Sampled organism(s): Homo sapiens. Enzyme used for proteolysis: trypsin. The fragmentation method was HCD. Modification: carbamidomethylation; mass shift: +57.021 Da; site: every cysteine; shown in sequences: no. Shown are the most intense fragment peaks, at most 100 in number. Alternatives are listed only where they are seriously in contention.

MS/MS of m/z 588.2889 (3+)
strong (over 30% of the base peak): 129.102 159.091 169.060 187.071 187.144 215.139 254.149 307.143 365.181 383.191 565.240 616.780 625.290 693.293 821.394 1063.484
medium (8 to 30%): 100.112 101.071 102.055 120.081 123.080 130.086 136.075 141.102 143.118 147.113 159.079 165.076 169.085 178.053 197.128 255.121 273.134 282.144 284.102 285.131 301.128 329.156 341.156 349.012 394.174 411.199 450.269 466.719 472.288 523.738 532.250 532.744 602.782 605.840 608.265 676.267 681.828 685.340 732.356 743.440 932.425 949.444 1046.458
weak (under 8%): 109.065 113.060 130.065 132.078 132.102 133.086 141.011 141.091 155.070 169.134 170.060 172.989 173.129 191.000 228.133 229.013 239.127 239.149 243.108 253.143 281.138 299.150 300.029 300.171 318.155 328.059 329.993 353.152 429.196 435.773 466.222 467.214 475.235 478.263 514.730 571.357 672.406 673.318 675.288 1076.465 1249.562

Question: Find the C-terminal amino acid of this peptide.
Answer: K = lysine.

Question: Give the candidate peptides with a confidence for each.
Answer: EGLTIWNQKQGNSCK
Match confidence: confident, 99%

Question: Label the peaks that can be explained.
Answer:
y1 147.113
y2 307.143
y3 394.174
y5 565.240
y6 693.293
y7 821.394
y7++ 411.199
y8 949.444
y8++ 475.235
y9 1063.484
y9++ 532.250
y10 1249.562
y10++ 625.290
y11++ 681.828
y12++ 732.356
b2 187.071
b12++ 685.340
y1-H2O 129.102
y1-NH3 130.086
y6-H2O 675.288
y6-NH3 676.267
y8-NH3 932.425
y8-H2O++ 466.222
y8-NH3++ 466.719
y9-NH3 1046.458
y9-NH3++ 523.738
y10-NH3++ 616.780
y11-NH3++ 673.318
b2-H2O 169.060
b3-H2O 282.144
b4-H2O 383.191
a1 102.055
a2 159.079
int LT-CO 187.144
int LT-H2O 197.128
int LT 215.139
int NQ 243.108
int WN-CO 273.134
int IW 300.171
int WN 301.128
immonium Q 101.071
immonium W 159.091

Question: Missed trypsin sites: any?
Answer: Number missed: 1, directly after K9.